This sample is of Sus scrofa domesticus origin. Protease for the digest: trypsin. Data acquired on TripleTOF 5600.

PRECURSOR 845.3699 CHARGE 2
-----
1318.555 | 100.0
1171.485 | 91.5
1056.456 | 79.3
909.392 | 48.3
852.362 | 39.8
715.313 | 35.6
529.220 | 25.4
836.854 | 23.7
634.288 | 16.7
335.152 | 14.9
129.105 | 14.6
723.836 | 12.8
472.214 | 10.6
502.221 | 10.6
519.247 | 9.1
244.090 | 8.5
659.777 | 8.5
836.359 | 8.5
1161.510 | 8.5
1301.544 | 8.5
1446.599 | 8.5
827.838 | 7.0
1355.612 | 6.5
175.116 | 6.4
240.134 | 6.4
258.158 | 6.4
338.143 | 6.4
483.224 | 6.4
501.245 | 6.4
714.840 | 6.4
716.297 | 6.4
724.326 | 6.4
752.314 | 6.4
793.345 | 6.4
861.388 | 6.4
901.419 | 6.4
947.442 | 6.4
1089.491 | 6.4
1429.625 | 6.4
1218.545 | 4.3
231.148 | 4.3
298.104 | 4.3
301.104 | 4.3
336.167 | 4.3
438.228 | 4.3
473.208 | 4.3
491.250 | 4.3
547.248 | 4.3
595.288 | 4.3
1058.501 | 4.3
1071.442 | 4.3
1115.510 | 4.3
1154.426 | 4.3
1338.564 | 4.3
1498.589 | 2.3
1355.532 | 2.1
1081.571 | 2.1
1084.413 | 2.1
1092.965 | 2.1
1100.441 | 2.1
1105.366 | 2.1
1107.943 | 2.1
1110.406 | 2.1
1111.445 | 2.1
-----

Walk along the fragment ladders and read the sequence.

The uncharged mass of the precursor at m/z 845.3699 (2+) is 1688.725 Da.

The y ladder begins at 19.018 (water plus a proton) and is read from the C-terminus:
y1 175.116: +156.098 = R
y2 335.152: +160.036 = C(+57.02)
y3 472.214: +137.062 = H
y4 529.220: +57.006 = G
y5 715.313: +186.093 = W
y6 852.362: +137.049 = H
y7 909.392: +57.030 = G
y8 1056.456: +147.064 = F
y9 1171.485: +115.029 = D
y10 1318.555: +147.070 = F
Final y -> MH+: 371.18 = residues not identified by this step

The b series goes from the N-terminus, and its starting value is a proton (1.007):
b2 244.090: +243.083 = tentatively D + Q, or E + N, or G + W, order unknown
b4 519.247: +275.157 = tentatively F + K, order unknown
b5 634.288: +115.041 = D
b ion 1161.510: +527.222 = residues not identified by this step
b ion 1218.545: +57.035 = G
b ion 1355.612: +137.067 = H
Between the last b ion and the whole peptide (MH+ - H2O): 316.11 = residues not identified by this step

Given the precursor mass, the b ion at 244.090 and the y ion at 1318.555 break bonds that are 128.09 apart: K

The steps fix <gap 243.083>KFDFGHWGHC[Carbamidomethyl]R, where a mass stands for residues that they leave open.

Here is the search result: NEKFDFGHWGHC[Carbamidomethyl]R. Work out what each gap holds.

243.083 = NE (calculated 243.086)
Peptide mass: 1688.727 Da (calculated).

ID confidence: very high
Ion assignments: y1 175.116, b2 244.090, y2 335.152, y3 472.214, b4-H2O 501.245, b4-NH3 502.221, b4 519.247, y4 529.220, b5 634.288, y10²⁺ 659.777, y5 715.313, y11²⁺ 723.836, precursor-H2O²⁺ 836.359, precursor-NH3²⁺ 836.854, y6 852.362, y7 909.392, y8 1056.456, b9 1161.510, y9 1171.485, b10 1218.545, y10-NH3 1301.544, y10 1318.555, b11-NH3 1338.564, b11 1355.612, y11-NH3 1429.625, b12-NH3 1498.589